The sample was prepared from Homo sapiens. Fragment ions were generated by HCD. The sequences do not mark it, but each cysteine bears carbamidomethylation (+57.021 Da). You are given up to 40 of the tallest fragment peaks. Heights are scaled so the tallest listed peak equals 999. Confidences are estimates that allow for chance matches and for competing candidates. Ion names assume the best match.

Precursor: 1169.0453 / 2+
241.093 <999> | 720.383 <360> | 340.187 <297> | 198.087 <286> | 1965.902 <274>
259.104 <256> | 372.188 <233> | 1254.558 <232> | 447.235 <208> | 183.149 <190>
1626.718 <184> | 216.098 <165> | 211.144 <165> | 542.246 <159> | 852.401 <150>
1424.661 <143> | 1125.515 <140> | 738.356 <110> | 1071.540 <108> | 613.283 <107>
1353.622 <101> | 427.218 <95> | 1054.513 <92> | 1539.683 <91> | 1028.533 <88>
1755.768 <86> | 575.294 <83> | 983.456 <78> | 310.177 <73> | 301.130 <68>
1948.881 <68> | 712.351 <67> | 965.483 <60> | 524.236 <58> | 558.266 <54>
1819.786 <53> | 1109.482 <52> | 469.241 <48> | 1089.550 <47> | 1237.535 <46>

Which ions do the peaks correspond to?
310.177 is y2, 447.235 is y3, 575.294 is y4, 738.356 is y5, 852.401 is y6, 965.483 is y7, 1125.515 is y8, 1254.558 is y9, 1353.622 is y10, 1424.661 is y11, 1539.683 is y12, 1626.718 is y13, 1755.768 is y14, 1965.902 is y16, 983.456 is y16++, 259.104 is b2, 372.188 is b3, 469.241 is b4, 558.266 is y4-NH3, 1237.535 is y9-NH3, 1948.881 is y16-NH3, 241.093 is b2-H2O, 183.149 is int(LP-CO), 211.144 is int(LP), 301.130 is int(HY), 340.187 is int(PLE), 427.218 is int(PLES), 542.246 is int(PLESD), 613.283 is int(PLESDA)

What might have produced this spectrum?
[Carbamyl]-SQLPLESDAVECLNYQHYK
P(correct): 99%

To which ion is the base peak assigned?
The peak at m/z 241.093 is b2-H2O: the first 2 residues (SQ), charge 1+ after loss of water.

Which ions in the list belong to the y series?
y2, y3, y4, y5, y6, y7, y8, y9, y10, y11, y12, y13, y14 and y16.

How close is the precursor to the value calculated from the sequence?
By calculation the m/z is 1169.0444, which means an error of +0.7 ppm.